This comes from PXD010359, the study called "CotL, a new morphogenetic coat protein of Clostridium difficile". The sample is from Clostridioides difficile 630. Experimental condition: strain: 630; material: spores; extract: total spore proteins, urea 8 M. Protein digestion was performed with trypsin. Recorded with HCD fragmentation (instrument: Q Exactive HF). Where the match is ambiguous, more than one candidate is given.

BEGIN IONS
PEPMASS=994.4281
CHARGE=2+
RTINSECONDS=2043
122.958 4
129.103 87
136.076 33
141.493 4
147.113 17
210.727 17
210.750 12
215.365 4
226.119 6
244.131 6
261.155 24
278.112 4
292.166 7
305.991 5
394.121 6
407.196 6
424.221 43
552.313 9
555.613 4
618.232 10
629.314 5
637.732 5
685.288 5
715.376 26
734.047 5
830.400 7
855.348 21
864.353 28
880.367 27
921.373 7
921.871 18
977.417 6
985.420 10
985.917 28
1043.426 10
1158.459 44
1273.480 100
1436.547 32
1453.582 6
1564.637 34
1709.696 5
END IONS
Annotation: y1-H2O at 129.103; imm. Y at 136.076; y1 at 147.113; y2-NH3 at 244.131; y2 at 261.155; internal YN at 278.112; internal YK at 292.166; y3-NH3 at 407.196; y3 at 424.221; y4 at 552.313; b4 at 618.232; y5 at 715.376; y6 at 830.400; b12-H2O 2+ at 855.348; b12 2+ at 864.353; b6 at 880.367; b13 2+ at 921.373; precursor-H2O 2+ at 985.420; precursor-NH3 2+ at 985.917; b7 at 1043.426; b8 at 1158.459; b9 at 1273.480; b10 at 1436.547; b11 at 1564.637; b12-H2O at 1709.696
Suggested sequence: [+57.0215]-C[+57.0215]ERDYVYDDYKYNK 45%; or C[+57.0215]E[+57.0215]RDYVYDDYKYNK 15%; or C[+57.0215]ERD[+57.0215]YVYDDYKYNK 10%; or something unlisted 30%
The doubt is over which residue is modified.